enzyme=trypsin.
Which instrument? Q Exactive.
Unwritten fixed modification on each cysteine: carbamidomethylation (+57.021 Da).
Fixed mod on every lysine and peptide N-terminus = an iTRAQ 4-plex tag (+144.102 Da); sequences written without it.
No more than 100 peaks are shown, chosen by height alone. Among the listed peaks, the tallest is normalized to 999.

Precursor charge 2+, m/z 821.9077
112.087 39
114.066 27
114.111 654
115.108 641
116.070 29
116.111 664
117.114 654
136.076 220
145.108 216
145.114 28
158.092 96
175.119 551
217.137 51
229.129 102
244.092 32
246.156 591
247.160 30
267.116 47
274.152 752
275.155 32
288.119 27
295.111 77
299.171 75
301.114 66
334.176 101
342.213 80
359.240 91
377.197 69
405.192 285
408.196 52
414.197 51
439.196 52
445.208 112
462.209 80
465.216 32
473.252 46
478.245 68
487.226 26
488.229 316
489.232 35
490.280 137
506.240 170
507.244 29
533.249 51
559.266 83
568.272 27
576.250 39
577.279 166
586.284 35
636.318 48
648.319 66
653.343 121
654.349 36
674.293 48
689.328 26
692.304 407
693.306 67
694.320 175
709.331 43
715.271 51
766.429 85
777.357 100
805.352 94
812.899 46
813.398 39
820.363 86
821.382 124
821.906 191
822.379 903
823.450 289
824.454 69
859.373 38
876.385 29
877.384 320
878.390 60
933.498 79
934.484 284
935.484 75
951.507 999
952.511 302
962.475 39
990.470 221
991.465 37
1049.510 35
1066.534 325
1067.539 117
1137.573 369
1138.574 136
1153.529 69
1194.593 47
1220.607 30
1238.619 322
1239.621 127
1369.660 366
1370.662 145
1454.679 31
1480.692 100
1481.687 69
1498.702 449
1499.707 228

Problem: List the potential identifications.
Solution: EMTADQGLYMLAR
Probability correct: 0.99

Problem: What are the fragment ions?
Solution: 112.087 Imm-R-NH3, 114.111 reporter ion, 115.108 reporter ion, 116.111 reporter ion, 117.114 reporter ion, 136.076 Imm-Y, 145.108 cleaved tag, 158.092 y1-NH3, 175.119 y1, 229.129 y2-NH3, 244.092 internal DQ, 246.156 y2, 247.160 y2 isotope, 267.116 internal YM-CO, 274.152 b1, 275.155 b1 isotope, 288.119 internal TAD, 295.111 internal YM, 299.171 internal QGL, 301.114 internal DQG, 334.176 internal GLY, 342.213 y3-NH3, 359.240 y3, 377.197 a2, 405.192 b2, 408.196 internal LYM, 414.197 internal DQGL, 465.216 internal GLYM, 473.252 y4-NH3, 478.245 a3, 488.229 b3-H2O, 489.232 b3-H2O isotope, 490.280 y4, 506.240 b3, 507.244 b3 isotope, 559.266 b4-H2O, 577.279 b4, 636.318 y5-NH3, 653.343 y5, 654.349 y5 isotope, 674.293 b5-H2O, 692.304 b5, 693.306 b5 isotope, 766.429 y6, 812.899 parent-H2O²⁺, 813.398 parent-H2O²⁺ isotope, 821.906 parent²⁺, 859.373 b7-H2O, 877.384 b7, 878.390 b7 isotope, 934.484 y8-NH3, 935.484 y8-NH3 isotope, 951.507 y8, 952.511 y8 isotope, 962.475 a8, 990.470 b8, 991.465 b8 isotope, 1049.510 y9-NH3, 1066.534 y9, 1067.539 y9 isotope, 1137.573 y10, 1138.574 y10 isotope, 1153.529 b9, 1220.607 y11-H2O, 1238.619 y11, 1239.621 y11 isotope, 1369.660 y12, 1370.662 y12 isotope

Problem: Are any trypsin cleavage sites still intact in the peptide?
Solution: No site was missed.